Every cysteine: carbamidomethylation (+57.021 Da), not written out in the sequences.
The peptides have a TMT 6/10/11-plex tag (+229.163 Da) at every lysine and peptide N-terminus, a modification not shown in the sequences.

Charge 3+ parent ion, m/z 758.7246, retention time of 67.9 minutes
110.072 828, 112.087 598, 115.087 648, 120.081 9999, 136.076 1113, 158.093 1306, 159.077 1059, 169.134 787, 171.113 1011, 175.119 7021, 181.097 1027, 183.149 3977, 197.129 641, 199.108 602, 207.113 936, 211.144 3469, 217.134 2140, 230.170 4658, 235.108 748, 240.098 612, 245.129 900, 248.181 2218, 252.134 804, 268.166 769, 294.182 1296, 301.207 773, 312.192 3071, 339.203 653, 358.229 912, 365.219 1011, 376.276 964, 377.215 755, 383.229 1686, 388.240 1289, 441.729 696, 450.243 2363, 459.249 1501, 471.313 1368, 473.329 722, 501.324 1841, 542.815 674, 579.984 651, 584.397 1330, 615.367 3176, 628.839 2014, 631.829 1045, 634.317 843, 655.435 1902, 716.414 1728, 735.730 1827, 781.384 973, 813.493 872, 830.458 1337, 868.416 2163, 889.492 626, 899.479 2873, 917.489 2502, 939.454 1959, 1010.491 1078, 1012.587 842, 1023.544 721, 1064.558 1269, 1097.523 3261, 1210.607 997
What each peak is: y1 = 175.12 | y3 = 377.22 | y5 = 634.32 | y6 = 781.38 | y7 = 868.42 | y8 = 939.45 | y9 = 1010.49 | y10 = 1097.52 | y11 = 1210.61 | b1 = 301.21 | b2 = 388.24 | b3 = 501.32 | b4 = 615.37 | b5 = 716.41 | b6 = 830.46 | b7 = 917.49 | b8 = 1064.56 | y1-NH3 = 158.09 | b7-H2O = 899.48 | a3 = 473.33 | a7 = 889.49 | int. SA = 159.08 | int. SF-CO = 207.11 | int. SF = 235.11 | imm R-NH3 = 112.09 | imm F = 120.08 | tag ion = 230.17
Interpretation: ASLNTNSFISAASFQETTR (prob. 0.99)
Mods: only the fixed ones
Calculated monoisotopic mass: 2273.1491 Da
Precursor error: +1.3 ppm
Explained intensity: 54%
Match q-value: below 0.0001
Measured neutral mass: 2273.152 Da
Order taken from the database: Q15-E16

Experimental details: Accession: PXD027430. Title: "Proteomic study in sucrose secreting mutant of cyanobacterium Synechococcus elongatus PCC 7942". The origin of the sample is Synechococcus elongatus PCC 7942 = FACHB-805. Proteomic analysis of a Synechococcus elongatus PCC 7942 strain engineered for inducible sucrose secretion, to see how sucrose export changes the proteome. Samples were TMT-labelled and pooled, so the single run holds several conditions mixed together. Experimental condition: strain: PCC 7942. The peptides result from digestion with trypsin. Mass spectrometer used: Q Exactive HF.